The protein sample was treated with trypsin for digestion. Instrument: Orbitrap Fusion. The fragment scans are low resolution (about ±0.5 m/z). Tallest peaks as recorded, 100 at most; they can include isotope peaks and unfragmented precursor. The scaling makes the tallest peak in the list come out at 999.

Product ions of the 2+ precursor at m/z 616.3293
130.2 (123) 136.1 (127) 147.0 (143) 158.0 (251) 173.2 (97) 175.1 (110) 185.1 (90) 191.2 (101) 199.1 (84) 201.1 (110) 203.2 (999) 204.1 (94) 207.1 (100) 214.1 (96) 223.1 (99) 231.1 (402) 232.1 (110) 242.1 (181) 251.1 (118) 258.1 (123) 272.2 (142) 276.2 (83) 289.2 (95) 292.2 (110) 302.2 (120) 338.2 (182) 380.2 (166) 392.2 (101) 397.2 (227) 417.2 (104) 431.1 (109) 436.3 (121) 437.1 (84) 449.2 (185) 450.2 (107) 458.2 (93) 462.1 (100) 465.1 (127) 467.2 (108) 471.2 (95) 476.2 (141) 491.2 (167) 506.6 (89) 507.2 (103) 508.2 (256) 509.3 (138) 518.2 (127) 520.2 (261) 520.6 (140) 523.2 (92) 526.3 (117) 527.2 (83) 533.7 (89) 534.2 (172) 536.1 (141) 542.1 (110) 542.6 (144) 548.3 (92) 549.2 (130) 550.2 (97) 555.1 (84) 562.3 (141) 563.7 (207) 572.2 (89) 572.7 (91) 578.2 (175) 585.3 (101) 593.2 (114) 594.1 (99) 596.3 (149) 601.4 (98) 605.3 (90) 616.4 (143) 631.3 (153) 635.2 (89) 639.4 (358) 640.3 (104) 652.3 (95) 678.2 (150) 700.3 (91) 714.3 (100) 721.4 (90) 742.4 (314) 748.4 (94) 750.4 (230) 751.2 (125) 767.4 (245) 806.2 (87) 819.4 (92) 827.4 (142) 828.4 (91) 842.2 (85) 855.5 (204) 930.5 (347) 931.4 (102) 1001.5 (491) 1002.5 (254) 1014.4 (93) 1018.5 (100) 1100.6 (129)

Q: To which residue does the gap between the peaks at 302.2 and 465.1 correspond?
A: The distance between the peaks is 162.9, which fits the residue mass of tyrosine (Y), 163.1.

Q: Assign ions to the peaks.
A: 147.0 (y1); 397.2 (y3); 526.3 (y4); 639.4 (y5); 767.4 (y6); 930.5 (y7); 1001.5 (y8); 1100.6 (y9); 231.1 (b2); 302.2 (b3); 465.1 (b4); 593.2 (b5); 242.1 (y2-H2O); 380.2 (y3-NH3); 508.2 (y4-H2O); 750.4 (y6-NH3); 203.2 (a2); 136.1 (immonium Y); 640.3 (y5 M+1); 751.2 (y6-NH3 M+1); 931.4 (y7 M+1); 1002.5 (y8 M+1)

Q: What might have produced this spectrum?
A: MVAYQLEHIK
Match probability: 99%

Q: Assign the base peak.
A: m/z: 203.2 | Ion: a2 | Description: the first 2 residues (MV), charge 1+, minus CO

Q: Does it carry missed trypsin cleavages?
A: It has none.

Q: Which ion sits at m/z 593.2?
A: The peak at m/z 593.2 is b5: the first 5 residues (MVAYQ), charge 1+.